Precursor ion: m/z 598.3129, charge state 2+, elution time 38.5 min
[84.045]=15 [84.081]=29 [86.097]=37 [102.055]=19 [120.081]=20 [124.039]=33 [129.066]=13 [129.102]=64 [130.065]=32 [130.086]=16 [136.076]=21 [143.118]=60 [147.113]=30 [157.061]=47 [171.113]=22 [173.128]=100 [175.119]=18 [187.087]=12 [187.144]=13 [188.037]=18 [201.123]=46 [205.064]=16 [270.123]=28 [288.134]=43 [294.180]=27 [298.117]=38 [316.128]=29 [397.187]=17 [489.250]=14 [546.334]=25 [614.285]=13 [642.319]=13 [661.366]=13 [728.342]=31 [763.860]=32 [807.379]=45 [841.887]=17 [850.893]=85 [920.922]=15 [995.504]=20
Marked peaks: 147.113 is y1 +K | 294.180 is y2 +F | 995.504 is y8 | 201.123 is b2 +SL | 129.102 is y1-H2O | 130.086 is y1-NH3 | 489.250 is y8-H2O²⁺ | 642.319 is b6-H2O | 173.128 is a2 | 84.045 is imm. E-H2O | 84.081 is imm. K-NH3 | 86.097 is imm. L/I | 102.055 is imm. E | 120.081 is imm. F
Ranking:
* SLEDKSLEFK: 90%
Modifications: none; Error: -1.6 ppm; Protein match: Golgin subfamily A member 4 (GOLGA4, Q13439); Location: 1198-1207; Species: Homo sapiens; Observed mass: 1194.611 Da

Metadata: The material is from Homo sapiens. The study asks which proteins interact with the previously uncharacterised protein CYYR1. HEK293 cells were transfected with GFP-CYYR1 or GFP alone, and lysates were purified on GFP-Trap resin and compared by label-free quantitative proteomics, with five biological replicates per condition. Experimental condition: strain: HEK293; material: cell lysate; extract: GFP-Trap affinity pull-down. The protein sample was treated with trypsin for digestion. Precursors were fragmented using HCD; instrument: Q Exactive HF-X.